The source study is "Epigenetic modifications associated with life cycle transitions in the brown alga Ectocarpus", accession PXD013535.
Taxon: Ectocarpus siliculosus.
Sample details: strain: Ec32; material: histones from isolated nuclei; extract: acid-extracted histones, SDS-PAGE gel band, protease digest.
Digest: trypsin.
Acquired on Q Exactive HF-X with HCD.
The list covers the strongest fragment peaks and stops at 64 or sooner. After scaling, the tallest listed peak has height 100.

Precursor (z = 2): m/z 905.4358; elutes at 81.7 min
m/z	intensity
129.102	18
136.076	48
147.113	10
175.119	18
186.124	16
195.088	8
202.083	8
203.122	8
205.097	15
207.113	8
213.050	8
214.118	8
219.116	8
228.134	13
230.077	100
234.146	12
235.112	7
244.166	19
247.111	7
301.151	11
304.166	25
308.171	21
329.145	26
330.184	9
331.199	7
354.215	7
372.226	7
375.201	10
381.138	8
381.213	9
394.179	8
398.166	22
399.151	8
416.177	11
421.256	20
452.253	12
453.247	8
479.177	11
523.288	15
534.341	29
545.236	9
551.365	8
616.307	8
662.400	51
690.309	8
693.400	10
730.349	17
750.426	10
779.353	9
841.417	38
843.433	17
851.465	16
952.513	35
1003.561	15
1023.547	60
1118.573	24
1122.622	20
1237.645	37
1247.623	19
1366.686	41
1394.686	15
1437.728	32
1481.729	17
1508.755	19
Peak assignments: 147.11 y1 | 234.15 y2 | 381.21 y3 | 452.25 y4 | 523.29 y5 | 693.40 y7 | 1003.56 y10 | 1118.57 y11 | 1247.62 y12 | 1394.69 y13 | 1481.73 y14 | 230.08 b2 | 329.15 b3 | 416.18 b4 | 129.10 y1-H2O | 213.05 b2-NH3 | 398.17 b4-H2O | 399.15 b4-NH3 | 545.24 b5-H2O | 202.08 a2 | 301.15 a3 | 453.25 internal PNGLA | 479.18 internal SFED
Peptide: DNVSFEDVPNGLAAFSK 99%
Modified residues: none
Calculated mass: 1808.8581 Da
Intensity explained: 34%
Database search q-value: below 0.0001
From protein: Light harvesting complex protein (LHCP6, D7FNP8)
Residues: 67-83